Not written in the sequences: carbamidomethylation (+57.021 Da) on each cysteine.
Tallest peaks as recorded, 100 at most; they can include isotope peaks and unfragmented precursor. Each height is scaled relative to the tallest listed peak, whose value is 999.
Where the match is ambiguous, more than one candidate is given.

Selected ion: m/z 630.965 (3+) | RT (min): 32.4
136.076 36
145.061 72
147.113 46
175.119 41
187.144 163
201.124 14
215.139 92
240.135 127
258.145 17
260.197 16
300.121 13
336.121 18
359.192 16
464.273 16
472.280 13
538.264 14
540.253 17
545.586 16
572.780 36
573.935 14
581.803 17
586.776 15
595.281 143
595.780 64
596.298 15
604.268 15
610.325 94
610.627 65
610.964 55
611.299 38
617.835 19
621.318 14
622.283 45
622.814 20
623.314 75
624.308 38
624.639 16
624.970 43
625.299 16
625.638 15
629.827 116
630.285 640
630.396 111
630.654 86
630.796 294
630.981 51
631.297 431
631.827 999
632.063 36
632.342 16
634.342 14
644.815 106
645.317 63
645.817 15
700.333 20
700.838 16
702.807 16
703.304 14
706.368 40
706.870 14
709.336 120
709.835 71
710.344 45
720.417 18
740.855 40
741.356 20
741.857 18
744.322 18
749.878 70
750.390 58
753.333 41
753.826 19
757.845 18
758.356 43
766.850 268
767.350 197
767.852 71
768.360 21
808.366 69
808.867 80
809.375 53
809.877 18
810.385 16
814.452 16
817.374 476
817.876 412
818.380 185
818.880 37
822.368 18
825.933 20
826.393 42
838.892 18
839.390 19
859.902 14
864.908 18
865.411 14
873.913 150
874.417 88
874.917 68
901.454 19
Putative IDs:
* [+43.0058]-TLTDEVNSPDSDRRDK | very strong, 99%
Mods: carbamylation on the N-terminus
Chemical formula: C74H123N25O33
Intensity explained: 45%
Organism: Homo sapiens
Residues whose order the peaks leave open: S8-D15
Peak assignments: 145.061 is b1, 147.113 is y1, 187.144 is internal LT-CO, 215.139 is internal LT, 240.135 is b2-H2O, 258.145 is b2, 300.121 is internal SPD, 359.192 is b3, 538.264 is y9++, 595.281 is y10++, 595.780 is y10++ iso1, 644.815 is y11++, 645.317 is y11++ iso1, 645.817 is y11++ iso2, 700.333 is y12-H2O++, 700.838 is y12-H2O++ iso1, 709.336 is y12++, 709.835 is y12++ iso1, 757.845 is y13-H2O++, 766.850 is y13++, 767.350 is y13++ iso1, 767.852 is y13++ iso2, 768.360 is y13++ iso3, 808.366 is y14-H2O++, 808.867 is y14-NH3++, 809.375 is y14-NH3++ iso1, 809.877 is y14-NH3++ iso2, 810.385 is y14-NH3++ iso3, 817.374 is y14++, 817.876 is y14++ iso1, 818.380 is y14++ iso2, 818.880 is y14++ iso3, 864.908 is y15-H2O++, 865.411 is y15-H2O++ iso1, 873.913 is y15++, 874.417 is y15++ iso1, 874.917 is y15++ iso2

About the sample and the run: Sample from Homo sapiens. Sample details: strain: U2OS; treatment: untreated; time: 0 h; extract: His10-SUMO-2 conjugate purification (denaturing). Peptides were produced with trypsin as the protease. Ion dissociation was performed by HCD.